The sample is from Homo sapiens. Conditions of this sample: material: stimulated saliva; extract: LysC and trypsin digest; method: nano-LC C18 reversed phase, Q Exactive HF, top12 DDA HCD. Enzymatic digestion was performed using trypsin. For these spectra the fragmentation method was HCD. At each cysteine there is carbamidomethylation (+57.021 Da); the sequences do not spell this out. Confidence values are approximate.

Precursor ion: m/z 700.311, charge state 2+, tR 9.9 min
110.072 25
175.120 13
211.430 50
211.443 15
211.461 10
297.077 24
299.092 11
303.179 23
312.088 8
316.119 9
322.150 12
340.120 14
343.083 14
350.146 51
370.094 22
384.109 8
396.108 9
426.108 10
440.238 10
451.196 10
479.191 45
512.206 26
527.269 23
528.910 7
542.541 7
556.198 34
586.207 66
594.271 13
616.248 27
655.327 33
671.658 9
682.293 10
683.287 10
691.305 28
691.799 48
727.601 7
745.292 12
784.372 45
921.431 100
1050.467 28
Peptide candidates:
1) (-17.03)-QTHEHEQSHQR 99%
Formula: C56H82N22O21
Calculated monoisotopic mass: 1398.6025 Da
Explained intensity: 59%
Bonds covered: 9 of 10
Protein match: Repetin (RPTN, Q6XPR3)
Protein positions: 746-756
Organism: Homo sapiens
Measured neutral mass: 1398.607 Da
Ions assigned: H immonium (110.072); y1 (175.120); y2 (303.179); a3 (322.150); b3 (350.146); y3 (440.238); a4 (451.196); b4 (479.191); y4 (527.269); y9^2 (594.271); b5 (616.248); y5 (655.327); precursor-18^2 (691.305); precursor-17^2 (691.799); b6 (745.292); y6 (784.372); y7 (921.431); y8 (1050.467)